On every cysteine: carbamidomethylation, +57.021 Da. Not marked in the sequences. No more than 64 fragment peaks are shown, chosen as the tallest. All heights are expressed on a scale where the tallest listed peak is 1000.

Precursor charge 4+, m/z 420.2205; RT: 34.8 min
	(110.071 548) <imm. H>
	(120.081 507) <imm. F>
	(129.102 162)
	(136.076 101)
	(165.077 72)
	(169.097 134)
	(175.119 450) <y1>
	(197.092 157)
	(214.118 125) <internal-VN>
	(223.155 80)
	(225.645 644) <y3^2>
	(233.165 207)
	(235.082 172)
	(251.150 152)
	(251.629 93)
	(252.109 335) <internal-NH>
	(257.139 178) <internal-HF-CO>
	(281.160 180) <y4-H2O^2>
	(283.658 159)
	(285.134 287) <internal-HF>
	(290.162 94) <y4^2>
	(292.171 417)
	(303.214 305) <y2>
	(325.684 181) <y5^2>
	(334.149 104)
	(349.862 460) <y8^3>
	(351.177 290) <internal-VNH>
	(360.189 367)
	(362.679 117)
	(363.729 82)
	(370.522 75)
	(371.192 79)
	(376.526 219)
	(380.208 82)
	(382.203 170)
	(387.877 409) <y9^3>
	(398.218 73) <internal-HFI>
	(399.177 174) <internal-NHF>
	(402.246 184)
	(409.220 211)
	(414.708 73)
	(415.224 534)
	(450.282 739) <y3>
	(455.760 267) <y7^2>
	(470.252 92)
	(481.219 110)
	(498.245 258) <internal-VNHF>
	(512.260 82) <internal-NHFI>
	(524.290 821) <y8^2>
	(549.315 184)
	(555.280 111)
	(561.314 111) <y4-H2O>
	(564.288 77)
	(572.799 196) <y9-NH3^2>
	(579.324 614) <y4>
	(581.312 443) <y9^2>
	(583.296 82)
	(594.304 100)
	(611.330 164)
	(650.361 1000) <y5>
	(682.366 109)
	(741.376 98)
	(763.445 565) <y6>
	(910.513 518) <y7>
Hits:
#1 NRM(+15.99)VNHFIAEFKR [99%]
PTMs: oxidation on M3
Elemental formula: C74H116N24O19S
Calculated mass: 1676.8569 Da
Matched intensity: 67%
Bond coverage: 9 of 12
From protein: Heat shock cognate 71 kDa protein (HSPA8, P11142)
Position in protein: 235-247
Residues the ladder does not order: N1-V4

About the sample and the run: The biological material was derived from Homo sapiens. Fragmentation technique: HCD.